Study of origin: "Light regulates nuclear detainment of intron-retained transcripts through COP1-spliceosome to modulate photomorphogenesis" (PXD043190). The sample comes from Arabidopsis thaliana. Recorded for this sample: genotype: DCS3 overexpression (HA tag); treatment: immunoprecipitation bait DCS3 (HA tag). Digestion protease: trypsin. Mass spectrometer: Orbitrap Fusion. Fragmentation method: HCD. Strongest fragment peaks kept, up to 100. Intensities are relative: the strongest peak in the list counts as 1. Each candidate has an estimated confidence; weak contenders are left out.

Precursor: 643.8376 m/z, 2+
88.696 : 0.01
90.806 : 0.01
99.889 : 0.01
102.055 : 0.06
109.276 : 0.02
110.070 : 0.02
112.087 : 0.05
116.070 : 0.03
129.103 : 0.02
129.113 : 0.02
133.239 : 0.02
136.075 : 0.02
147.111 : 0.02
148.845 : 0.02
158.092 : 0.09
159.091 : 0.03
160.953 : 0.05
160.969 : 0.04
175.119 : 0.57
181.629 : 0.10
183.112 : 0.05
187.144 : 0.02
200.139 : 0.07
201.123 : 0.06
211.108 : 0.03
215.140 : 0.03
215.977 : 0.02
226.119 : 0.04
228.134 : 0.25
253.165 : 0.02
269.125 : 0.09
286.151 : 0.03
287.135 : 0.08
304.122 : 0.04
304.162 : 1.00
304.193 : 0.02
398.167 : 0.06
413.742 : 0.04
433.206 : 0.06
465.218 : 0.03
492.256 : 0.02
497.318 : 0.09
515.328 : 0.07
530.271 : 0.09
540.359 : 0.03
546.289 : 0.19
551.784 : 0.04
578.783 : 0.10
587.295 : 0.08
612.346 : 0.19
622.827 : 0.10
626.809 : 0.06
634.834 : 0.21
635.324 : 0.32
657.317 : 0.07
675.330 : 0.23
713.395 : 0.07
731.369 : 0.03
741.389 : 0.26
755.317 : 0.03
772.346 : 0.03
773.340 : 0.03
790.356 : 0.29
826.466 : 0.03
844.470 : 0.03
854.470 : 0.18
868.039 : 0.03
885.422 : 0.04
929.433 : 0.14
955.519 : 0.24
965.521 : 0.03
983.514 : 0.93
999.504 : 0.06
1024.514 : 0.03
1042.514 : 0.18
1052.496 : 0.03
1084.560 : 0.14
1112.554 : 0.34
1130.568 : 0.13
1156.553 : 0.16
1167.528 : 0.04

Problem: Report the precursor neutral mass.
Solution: Mass (neutral) 1285.661 Da, computed as (m/z − 1.00728) × 2.

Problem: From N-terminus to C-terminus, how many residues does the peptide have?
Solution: Its length is 10 residues.

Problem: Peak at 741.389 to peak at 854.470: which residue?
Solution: A gap of 113.081 fits leucine or isoleucine (L/I), residue mass 113.084.

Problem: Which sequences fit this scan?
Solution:
1) INLRDELEER 0.99

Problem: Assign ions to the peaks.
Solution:
- y2, 304.162
- b8, 983.514
- y1, 175.119
- b9, 1112.554
- precursor-NH3^2+, 635.324
- y6, 790.356
- b6, 741.389
- b2, 228.134
- a8, 955.519
- y5, 675.330
- precursor-H2O^2+, 634.834
- y4, 546.289
- b5, 612.346
- y8-NH3, 1042.514
- b7, 854.470
- y9-NH3, 1156.553
- y7-NH3, 929.433
- a9, 1084.560
- y9-NH3^2+, 578.783
- b4, 497.318
- y1-NH3, 158.092
- y8^2+, 530.271
- y2-NH3, 287.135
- y9^2+, 587.295
- a2, 200.139
- y5-H2O, 657.317
- a6, 713.395
- immonium E, 102.055
- y3, 433.206
- immonium R-NH3, 112.087
- b2-NH3, 211.108
- y2-H2O, 286.151
- y6-H2O, 772.346
- y7-NH3^2+, 465.218
- b8^2+, 492.256
- immonium R, 129.113

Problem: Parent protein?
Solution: Uncharacterized protein (Q8LD33), residues 57 to 66; the same sequence is also encoded elsewhere (other genes: 2).

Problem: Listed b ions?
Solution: b2, b4, b5, b6, b7, b8 and b9.

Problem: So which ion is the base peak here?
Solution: m/z 304.162, ion y2, the last 2 residues (ER), charge 1+.

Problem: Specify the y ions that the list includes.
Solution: y1, y2, y3, y4, y5, y6, y8 and y9.